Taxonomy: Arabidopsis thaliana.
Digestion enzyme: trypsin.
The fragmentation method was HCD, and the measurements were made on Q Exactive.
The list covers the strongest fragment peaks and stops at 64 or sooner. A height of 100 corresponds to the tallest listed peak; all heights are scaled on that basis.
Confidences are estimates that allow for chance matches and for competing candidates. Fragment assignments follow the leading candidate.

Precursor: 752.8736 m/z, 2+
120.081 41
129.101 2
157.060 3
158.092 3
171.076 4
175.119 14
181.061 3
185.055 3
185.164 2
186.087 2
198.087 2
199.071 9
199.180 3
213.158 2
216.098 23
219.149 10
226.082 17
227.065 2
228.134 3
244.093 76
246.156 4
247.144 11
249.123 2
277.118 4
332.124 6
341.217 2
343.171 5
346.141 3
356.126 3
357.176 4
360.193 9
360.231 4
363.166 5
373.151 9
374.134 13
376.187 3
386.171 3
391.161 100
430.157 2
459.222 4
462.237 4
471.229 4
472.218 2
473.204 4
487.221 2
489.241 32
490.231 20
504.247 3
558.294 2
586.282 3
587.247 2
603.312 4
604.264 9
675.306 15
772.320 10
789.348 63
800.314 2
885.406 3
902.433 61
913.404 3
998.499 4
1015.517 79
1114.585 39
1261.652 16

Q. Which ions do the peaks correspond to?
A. 175.119 is y1 +R; 246.156 is y2 +A; 489.241 is y4 +EN; 604.264 is y5 +D; 675.306 is y6 +A; 789.348 is y7 +N; 902.433 is y8 +I; 1015.517 is y9 +L; 1114.585 is y10 +V; 1261.652 is y11 +F; 244.093 is b2 +NE; 391.161 is b3 +F; 490.231 is b4 +V; 603.312 is b5 +L; 158.092 is y1-NH3; 343.171 is y3-NH3; 471.229 is y4-H2O; 587.247 is y5-NH3; 772.320 is y7-NH3; 386.171 is y7-H2O++; 885.406 is y8-NH3; 226.082 is b2-H2O; 227.065 is b2-NH3; 373.151 is b3-H2O; 374.134 is b3-NH3; 472.218 is b4-H2O; 473.204 is b4-NH3; 586.282 is b5-NH3; 998.499 is b9-H2O; 216.098 is a2; 363.166 is a3; 462.237 is a4; 185.164 is int. VL-CO; 186.087 is int. NA; 213.158 is int. VL; 219.149 is int. FV-CO; 228.134 is int. IN; 247.144 is int. FV; 249.123 is int. EF-CO; 277.118 is int. EF; 341.217 is int. LIN; 376.187 is int. EFV; 430.157 is int. NADE; 120.081 is imm F

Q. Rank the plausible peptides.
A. NEFVLINADENAR
Confidence: 99%

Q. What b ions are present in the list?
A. b2, b3, b4 and b5.

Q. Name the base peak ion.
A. Identity of m/z 391.161: b3 - the first 3 residues (NEF), charge 1+.